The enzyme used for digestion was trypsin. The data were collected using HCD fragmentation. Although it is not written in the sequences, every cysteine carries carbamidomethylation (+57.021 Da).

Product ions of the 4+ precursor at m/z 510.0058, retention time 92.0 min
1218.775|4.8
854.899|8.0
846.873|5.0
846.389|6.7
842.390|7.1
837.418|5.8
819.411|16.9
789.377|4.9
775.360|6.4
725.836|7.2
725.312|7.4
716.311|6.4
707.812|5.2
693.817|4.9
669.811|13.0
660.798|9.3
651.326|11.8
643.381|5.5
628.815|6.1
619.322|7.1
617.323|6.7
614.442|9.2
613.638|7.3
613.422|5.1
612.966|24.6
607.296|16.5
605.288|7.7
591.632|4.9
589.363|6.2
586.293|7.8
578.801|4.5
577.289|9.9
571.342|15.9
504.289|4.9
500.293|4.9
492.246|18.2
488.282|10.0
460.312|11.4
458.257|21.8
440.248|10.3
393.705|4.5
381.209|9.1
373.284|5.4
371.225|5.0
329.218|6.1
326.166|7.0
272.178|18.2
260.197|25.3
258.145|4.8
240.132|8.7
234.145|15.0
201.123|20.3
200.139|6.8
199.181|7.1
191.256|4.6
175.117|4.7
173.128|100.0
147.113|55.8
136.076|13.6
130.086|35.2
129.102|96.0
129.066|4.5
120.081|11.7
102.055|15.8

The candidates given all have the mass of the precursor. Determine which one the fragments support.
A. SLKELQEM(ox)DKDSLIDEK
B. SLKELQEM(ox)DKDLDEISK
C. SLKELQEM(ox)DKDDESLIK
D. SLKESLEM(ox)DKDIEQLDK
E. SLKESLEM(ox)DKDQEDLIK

Final answer: C, SLKELQEM(ox)DKDDESLIK.

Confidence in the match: 99%
Peak annotations:
y1 147.11
y2 260.20
y3 373.28
y4 460.31
y5 589.36
y7 819.41
y10 2+ 605.29
y11 2+ 669.81
y14 2+ 854.90
y15 3+ 612.97
b2 201.12
b3 329.22
b4 458.26
b5 571.34
y1-H2O 129.10
y1-NH3 130.09
y11-H2O 2+ 660.80
y12-NH3 2+ 725.31
y14-NH3 2+ 846.39
b4-H2O 440.25
b12-NH3 2+ 716.31
a2 173.13
internal KE-H2O 240.13
internal KE 258.15
internal LKE 371.23
immonium E 102.06